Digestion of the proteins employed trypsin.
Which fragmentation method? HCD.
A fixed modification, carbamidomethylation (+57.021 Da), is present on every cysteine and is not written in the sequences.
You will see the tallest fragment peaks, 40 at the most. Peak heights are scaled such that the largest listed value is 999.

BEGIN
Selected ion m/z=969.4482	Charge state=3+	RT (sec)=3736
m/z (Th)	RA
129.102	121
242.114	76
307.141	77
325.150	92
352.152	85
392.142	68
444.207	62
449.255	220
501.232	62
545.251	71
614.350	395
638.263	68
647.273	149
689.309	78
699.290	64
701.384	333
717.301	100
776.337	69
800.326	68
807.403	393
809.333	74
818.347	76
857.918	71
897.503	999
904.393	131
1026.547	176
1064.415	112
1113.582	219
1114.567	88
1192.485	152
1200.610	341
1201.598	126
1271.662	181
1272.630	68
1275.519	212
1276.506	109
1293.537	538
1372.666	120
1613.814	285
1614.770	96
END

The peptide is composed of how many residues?
The peptide has 28 residues.

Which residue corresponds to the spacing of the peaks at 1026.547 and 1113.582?
The spacing of 87.035 matches serine (S), whose residue mass is 87.032.

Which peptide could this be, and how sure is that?
KDAETGSSQCQTPGSTASSEPVSPLQEK - high

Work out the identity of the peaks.
129.102 -> y1-H2O; 242.114 -> internal PGS; 444.207 -> b4; 449.255 -> y8 2+; 501.232 -> internal PGSTAS; 545.251 -> b5; 614.350 -> y5; 638.263 -> b12-H2O 2+; 647.273 -> b12 2+; 689.309 -> b7; 701.384 -> y6; 776.337 -> b8; 807.403 -> y16 2+; 809.333 -> b16-H2O 2+; 818.347 -> b16 2+; 857.918 -> y17 2+; 897.503 -> y8; 904.393 -> b9; 1026.547 -> y9; 1064.415 -> b10; 1113.582 -> y10; 1192.485 -> b11; 1200.610 -> y11; 1271.662 -> y12; 1275.519 -> b12-H2O; 1276.506 -> b12-NH3; 1293.537 -> b12; 1613.814 -> y16

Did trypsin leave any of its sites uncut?
Uncut after K1; total 1.

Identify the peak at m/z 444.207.
The signal at m/z 444.207 corresponds to b4, namely the first 4 residues (KDAE), charge 1+.